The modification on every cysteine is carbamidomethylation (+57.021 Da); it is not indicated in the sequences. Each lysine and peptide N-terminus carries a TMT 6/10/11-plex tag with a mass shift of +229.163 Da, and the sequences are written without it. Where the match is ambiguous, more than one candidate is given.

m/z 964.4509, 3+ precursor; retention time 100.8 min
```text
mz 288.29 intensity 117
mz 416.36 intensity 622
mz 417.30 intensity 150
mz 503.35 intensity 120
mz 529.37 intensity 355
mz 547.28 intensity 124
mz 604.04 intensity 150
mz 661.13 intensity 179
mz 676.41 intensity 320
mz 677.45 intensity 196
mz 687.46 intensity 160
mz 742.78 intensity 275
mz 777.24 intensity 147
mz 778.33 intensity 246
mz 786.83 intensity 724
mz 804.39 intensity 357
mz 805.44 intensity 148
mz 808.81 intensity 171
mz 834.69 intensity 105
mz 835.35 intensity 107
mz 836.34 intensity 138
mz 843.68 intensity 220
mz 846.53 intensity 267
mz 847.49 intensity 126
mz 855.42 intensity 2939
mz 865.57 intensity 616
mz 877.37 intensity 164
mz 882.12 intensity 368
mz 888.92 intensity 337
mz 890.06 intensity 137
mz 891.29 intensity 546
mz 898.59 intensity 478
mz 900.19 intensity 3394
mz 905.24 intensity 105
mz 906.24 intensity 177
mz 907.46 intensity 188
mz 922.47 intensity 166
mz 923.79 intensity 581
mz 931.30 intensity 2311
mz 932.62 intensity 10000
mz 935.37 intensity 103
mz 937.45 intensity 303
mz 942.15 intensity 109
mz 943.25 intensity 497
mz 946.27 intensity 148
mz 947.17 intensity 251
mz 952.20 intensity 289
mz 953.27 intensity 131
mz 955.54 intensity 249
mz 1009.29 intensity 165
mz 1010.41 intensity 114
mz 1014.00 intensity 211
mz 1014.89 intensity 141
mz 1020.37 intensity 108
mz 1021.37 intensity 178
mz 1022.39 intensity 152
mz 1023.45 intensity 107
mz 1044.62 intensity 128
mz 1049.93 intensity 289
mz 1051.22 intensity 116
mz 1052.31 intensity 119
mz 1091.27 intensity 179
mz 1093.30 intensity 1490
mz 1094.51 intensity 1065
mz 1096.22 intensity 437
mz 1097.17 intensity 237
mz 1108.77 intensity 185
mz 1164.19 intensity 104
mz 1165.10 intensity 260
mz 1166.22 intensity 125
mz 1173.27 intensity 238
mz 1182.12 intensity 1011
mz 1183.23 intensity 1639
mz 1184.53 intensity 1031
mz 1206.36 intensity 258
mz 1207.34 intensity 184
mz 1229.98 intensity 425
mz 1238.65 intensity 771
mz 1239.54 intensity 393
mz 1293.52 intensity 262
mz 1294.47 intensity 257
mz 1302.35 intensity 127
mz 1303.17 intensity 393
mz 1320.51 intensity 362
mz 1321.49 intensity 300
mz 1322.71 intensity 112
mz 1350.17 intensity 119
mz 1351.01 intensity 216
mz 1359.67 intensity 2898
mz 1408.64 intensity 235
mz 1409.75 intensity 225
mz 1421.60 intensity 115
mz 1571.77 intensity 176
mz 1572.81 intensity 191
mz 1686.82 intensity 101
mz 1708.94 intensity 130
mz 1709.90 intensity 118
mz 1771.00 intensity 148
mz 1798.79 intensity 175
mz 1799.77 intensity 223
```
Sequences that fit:
* WTCTSSGSSPQYNICEQM[+15.9949]IQIR 99%
Formula: C118[13C]4H192N33[15N]O41S3; Monoisotopic mass: 2890.3251 Da; Cleavages seen: 12 of 21; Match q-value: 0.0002; Protein: Cytoplasmic FMR1-interacting protein 1 (CYFIP1, Q7L576); Protein positions: 332-353; Protein's organism: Homo sapiens; Residues the ladder does not order: W1-T4, G7-S8, P10-Q11, C15-E16, I19-R22
Fragment assignments: y_4 at 529.37, y_5 at 676.41, b_4 at 778.33, y_6 at 804.39, y_6 iso1 at 805.44, b_5 at 865.57, y_14^2 at 898.59, b_14^2 at 900.19, b_6 at 952.20, b_6 iso1 at 953.27, y_17^2 at 1014.00, y_8 at 1093.30, b_8 at 1096.22, b_8 iso1 at 1097.17, b_18^2 at 1182.12, b_9 at 1183.23, y_9 at 1206.36, y_9 iso1 at 1207.34, b_20-H2O^2 at 1293.52, y_10 at 1320.51, y_10 iso1 at 1321.49, b_11 at 1408.64, b_11 iso1 at 1409.75

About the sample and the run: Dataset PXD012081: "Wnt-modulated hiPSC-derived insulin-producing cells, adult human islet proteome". The sample under study is from Homo sapiens. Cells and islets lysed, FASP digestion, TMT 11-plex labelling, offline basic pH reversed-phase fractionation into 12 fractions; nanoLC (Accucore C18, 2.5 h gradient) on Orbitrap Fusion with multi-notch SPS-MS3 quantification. Sample details: run type: fraction series; material: hiPSC-derived pancreatic endocrine cells and adult pancreatic islets (mixed in TMT pool); extract: basic pH reversed-phase peptide fraction. Digest: trypsin. Fragment spectra were generated by CID and measured on Orbitrap Fusion. Fragments were measured at unit resolution, so match them within 0.5 m/z.